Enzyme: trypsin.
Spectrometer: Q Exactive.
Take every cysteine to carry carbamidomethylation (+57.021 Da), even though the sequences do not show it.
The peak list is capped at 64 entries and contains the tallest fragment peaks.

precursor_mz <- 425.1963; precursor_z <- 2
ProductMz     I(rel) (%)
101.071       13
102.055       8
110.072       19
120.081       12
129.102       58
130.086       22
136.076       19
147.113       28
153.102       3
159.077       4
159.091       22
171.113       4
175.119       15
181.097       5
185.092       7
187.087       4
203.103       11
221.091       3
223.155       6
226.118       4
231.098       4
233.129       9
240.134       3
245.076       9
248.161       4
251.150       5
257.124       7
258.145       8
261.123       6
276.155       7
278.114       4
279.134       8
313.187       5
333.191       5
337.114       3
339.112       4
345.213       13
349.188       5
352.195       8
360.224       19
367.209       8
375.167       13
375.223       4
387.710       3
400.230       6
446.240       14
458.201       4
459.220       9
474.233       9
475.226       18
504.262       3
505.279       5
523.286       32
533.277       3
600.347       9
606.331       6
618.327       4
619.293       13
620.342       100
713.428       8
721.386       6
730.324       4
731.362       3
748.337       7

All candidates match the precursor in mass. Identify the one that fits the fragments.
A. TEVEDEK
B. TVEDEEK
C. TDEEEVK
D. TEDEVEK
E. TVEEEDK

Answer: D (TEDEVEK). How many b and y ions does each candidate match? 5 for A, 3 for B, 4 for C, 7 for D and 2 for E.

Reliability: 0.99
Fragment assignments:
imm E: 102.06
y1-H2O: 129.10
y1-NH3: 130.09
y1: 147.11
a2: 203.10
b2: 231.10
y2-H2O: 258.15
y2: 276.16
y3: 375.22
y4: 504.26
y5: 619.29
y6-H2O: 730.32
y6: 748.34